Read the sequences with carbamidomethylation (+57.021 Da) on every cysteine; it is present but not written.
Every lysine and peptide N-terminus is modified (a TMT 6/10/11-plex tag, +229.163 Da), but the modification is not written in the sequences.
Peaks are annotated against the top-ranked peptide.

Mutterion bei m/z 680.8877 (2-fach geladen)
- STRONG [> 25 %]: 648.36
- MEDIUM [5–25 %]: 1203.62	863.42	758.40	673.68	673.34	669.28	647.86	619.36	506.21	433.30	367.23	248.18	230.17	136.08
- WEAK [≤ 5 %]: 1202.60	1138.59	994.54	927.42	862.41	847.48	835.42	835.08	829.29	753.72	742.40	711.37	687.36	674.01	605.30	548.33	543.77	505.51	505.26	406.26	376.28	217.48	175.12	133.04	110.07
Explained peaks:
imm(H) 110.07
intact tag 230.17
b_1 367.23
y_1 376.28
y_3 619.36
b_4 742.40
y_5 847.48
y_6 994.54
Plausible peptides:
- HFIDENK | 0.90
PTMs: only the fixed ones
Formula: C56[13C]8H99N13[15N]2O17
Calculated monoisotopic mass: 1359.7552 Da
Mass error: +4.1 ppm
Matched intensity: 16%
Bonds covered: 4 of 6
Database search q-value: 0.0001

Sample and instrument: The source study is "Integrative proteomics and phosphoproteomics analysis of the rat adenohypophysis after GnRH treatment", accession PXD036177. Organism of origin: Rattus norvegicus. Sample details: material: adenohypophysis; multiplexed conditions: negative control and GnRH (gonadorelin) treated. The digestion used trypsin. Precursors were fragmented using HCD; instrument: Q Exactive HF.